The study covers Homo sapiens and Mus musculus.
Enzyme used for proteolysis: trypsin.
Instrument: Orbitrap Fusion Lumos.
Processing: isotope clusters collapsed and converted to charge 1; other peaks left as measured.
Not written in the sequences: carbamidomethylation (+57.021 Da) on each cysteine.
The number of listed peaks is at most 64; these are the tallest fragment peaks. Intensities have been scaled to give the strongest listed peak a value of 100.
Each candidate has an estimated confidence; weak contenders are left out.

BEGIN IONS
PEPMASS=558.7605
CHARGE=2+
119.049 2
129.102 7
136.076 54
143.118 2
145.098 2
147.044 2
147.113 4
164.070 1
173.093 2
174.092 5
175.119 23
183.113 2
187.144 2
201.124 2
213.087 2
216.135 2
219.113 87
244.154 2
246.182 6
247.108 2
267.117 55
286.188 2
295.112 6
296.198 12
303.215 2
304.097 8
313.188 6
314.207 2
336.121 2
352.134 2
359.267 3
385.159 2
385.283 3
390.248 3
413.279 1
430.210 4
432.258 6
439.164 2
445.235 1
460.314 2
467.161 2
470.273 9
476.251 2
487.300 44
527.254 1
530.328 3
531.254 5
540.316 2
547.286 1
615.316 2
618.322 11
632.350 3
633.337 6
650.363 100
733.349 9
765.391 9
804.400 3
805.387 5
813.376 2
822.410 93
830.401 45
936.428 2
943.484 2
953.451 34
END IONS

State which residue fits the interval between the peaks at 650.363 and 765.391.
gap=115.028; residue=aspartate (D); residue mass=115.027

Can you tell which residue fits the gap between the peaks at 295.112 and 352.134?
That is a gap of 57.022, so it matches glycine (G) (residue mass 57.021).

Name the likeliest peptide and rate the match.
YMGDYPSKR (secure)

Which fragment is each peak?
imm Y 136.076; y1 175.119; internal SK 216.135; y4^2 244.154; a2 267.117; y2-NH3 286.188; b2 295.112; y2 303.215; internal MGD 304.097; internal PSK 313.188; internal GDY 336.121; b3 352.134; y3 390.248; a4 439.164; b4 467.161; y4-NH3 470.273; internal YPSK 476.251; y4 487.300; y5-H2O 632.350; y5-NH3 633.337; y5 650.363; y6 765.391; y7-H2O 804.400; y7-NH3 805.387; y7 822.410; y8-NH3 936.428; y8 953.451

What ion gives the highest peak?
m/z 650.363: y5, the last 5 residues (YPSKR), charge 1+.

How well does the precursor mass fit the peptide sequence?
We calculate m/z 558.7608, so the error is -0.5 ppm.